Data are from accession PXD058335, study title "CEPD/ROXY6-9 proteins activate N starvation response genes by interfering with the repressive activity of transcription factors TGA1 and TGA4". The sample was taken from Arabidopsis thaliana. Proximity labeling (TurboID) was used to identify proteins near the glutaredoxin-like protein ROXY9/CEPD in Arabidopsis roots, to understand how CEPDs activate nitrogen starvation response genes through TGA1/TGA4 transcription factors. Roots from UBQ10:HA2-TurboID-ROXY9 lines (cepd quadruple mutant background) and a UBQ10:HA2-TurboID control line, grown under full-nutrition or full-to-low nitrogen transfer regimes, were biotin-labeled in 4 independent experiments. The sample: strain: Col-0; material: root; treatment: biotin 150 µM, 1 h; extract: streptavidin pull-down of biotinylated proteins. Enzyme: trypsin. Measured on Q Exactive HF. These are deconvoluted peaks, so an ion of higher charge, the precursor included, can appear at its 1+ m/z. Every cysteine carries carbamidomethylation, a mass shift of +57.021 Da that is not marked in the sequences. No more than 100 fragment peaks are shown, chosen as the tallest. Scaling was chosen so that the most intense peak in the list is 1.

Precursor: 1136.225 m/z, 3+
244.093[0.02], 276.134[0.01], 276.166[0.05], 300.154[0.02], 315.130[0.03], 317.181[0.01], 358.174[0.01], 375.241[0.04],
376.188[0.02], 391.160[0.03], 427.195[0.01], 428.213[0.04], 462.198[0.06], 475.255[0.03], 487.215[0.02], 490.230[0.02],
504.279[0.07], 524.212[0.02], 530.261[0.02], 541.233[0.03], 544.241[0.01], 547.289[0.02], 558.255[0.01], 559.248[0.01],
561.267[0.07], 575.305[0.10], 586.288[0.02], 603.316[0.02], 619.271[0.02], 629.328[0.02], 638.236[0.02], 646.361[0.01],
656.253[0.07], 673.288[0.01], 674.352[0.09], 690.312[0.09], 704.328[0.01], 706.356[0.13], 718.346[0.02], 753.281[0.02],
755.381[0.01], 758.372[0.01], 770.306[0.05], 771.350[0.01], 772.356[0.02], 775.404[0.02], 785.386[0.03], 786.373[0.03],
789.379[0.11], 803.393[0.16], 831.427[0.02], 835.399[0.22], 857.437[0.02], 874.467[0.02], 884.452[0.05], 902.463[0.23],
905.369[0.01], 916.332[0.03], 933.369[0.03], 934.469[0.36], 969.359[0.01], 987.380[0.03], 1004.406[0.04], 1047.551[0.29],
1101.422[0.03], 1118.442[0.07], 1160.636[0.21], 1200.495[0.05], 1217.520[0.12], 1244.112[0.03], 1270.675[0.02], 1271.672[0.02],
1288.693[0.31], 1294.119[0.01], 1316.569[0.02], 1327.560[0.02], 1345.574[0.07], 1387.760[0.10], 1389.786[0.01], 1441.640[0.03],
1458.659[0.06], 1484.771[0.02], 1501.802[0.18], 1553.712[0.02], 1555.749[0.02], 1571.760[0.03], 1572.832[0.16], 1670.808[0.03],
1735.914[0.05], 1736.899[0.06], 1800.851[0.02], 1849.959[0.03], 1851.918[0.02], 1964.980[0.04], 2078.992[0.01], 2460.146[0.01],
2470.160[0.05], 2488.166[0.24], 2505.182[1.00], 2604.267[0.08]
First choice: IADQFVEVPGGTNNN[Deamidated]NYANVQLIVEMAEVTR
Confidence: 0.55
Alternatives: IADQFVEVPGGTNNNN[Deamidated]YANVQLIVEMAEVTR (prob. 0.15); IADQFVEVPGGTNN[Deamidated]NNYANVQLIVEMAEVTR (prob. 0.15); IADQFVEVPGGTN[Deamidated]NNNYANVQLIVEMAEVTR (prob. 0.10)
Too few site-determining ions to place the modification firmly.
Measured neutral mass: 3405.653 Da
Peak assignments, assuming the first: 244.093: internal DQ | 276.134: internal QF | 276.166: y2 | 300.154: b3 | 315.130: internal ADQ | 358.174: internal FVE-H2O | 375.241: y3 | 376.188: internal FVE | 391.160: internal DQF | 427.195: internal PGGTN | 428.213: b4 | 462.198: internal ADQF | 475.255: internal FVEV | 490.230: internal DQFV | 504.279: y4 | 541.233: internal PGGTNN | 558.255: b5-NH3 | 674.352: b6 | 706.356: y6 | 785.386: b7-H2O | 786.373: b7-NH3 | 803.393: b7 | 835.399: y7 | 874.467: a8 | 884.452: b8-H2O | 902.463: b8 | 934.469: y8 | 1047.551: y9 | 1160.636: y10 | 1244.112: y23-H2O++ | 1270.675: y11-H2O | 1271.672: y11-NH3 | 1288.693: y11 | 1294.119: y24-NH3++ | 1387.760: y12 | 1484.771: y13-NH3 | 1501.802: y13 | 1572.832: y14 | 1735.914: y15 | 1849.959: y16 | 1964.980: y17 | 2078.992: y18 | 2488.166: y23-NH3 | 2505.182: y23 | 2604.267: y24